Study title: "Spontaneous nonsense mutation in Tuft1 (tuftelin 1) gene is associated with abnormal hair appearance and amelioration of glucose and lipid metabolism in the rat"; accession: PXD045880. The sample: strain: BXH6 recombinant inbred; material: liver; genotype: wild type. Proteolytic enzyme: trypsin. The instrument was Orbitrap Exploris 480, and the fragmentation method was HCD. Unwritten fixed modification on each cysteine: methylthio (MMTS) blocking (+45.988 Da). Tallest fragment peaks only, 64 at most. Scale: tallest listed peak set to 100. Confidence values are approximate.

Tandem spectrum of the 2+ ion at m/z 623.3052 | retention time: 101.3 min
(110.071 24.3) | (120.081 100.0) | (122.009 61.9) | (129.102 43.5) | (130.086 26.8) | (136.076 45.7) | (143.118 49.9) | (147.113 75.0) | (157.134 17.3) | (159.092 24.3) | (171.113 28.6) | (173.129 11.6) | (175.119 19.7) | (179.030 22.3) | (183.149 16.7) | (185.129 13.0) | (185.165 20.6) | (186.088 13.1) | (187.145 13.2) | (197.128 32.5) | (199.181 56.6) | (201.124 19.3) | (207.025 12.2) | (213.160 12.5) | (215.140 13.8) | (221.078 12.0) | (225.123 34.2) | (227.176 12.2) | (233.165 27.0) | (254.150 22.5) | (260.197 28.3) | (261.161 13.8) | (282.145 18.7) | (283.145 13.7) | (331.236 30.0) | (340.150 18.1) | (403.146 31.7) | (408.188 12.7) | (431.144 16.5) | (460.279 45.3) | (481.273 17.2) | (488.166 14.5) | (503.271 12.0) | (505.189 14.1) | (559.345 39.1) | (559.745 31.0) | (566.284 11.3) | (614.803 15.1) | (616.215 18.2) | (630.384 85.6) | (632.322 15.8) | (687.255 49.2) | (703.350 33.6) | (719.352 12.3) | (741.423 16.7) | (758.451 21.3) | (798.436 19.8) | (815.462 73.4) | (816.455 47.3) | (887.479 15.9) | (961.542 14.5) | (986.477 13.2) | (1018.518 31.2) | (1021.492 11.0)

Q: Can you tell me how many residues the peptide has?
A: It contains 12 residues.

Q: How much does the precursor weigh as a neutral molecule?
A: 1244.596 Da, found by subtracting 1.00728 from the m/z and multiplying the difference by 2.

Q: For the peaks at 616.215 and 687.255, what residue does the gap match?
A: The observed gap, 71.040, agrees with the residue mass of alanine (A), 71.037.

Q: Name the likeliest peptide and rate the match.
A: (pyro)-QLGCGQAVEALK (0.99)

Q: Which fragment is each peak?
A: 129.102 -> y1-H2O; 130.086 -> y1-NH3; 147.113 -> y1; 197.128 -> a2; 225.123 -> b2; 254.150 -> a3; 260.197 -> y2; 282.145 -> b3; 331.236 -> y3; 403.146 -> a4; 431.144 -> b4; 460.279 -> y4; 488.166 -> b5; 559.345 -> y5; 616.215 -> b6; 630.384 -> y6; 687.255 -> b7; 741.423 -> y7-NH3; 758.451 -> y7; 798.436 -> y8-NH3; 815.462 -> y8; 1021.492 -> y10

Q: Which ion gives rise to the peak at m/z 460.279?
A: The identity of the m/z 460.279 peak is y4: the last 4 residues (EALK), charge 1+.

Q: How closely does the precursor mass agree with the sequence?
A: The m/z should be 623.3019 in theory, so the error is +5.2 ppm.

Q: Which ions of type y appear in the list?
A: y1, y2, y3, y4, y5, y6, y7, y8 and y10.

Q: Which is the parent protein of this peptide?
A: Scavenger receptor cysteine-rich type 1 protein M130 (Cd163, A0A0G2JVY2), residues 971 to 982.